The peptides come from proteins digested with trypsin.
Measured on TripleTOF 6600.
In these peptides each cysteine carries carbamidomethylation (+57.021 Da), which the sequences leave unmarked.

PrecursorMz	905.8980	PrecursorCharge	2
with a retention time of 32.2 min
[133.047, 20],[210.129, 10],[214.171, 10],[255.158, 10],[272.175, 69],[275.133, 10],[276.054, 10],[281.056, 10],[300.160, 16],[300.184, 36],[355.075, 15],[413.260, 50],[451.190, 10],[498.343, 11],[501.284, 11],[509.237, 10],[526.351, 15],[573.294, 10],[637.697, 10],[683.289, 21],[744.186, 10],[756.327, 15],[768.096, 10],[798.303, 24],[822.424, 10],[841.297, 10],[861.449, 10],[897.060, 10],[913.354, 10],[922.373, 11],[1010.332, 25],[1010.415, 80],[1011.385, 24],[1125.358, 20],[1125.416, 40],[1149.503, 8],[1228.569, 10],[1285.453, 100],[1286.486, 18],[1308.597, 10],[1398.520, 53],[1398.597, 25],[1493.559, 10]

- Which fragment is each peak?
  1285.45  y11
1010.42  y9
272.18  a2
1398.52  y12
413.26  b3
1125.42  y10
798.30  y7
683.29  y6
133.05  immonium C(cam)
300.16  b2
526.35  b4
756.33  y13(2+)
498.34  a4
451.19  y4
913.35  y8
1493.56  y13-H2O

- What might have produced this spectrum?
  1) WLLLCDPDDTMSGCK, probability 0.99

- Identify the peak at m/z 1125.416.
  m/z 1125.416 represents y10, namely the last 10 residues (DPDDTMSGCK), charge 1+.

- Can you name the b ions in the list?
  b2, b3 and b4.

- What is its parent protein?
  C2 domain-containing protein (T265_03596, A0A074ZR69), residues 303 to 317; it is shared, with other genes numbering 1.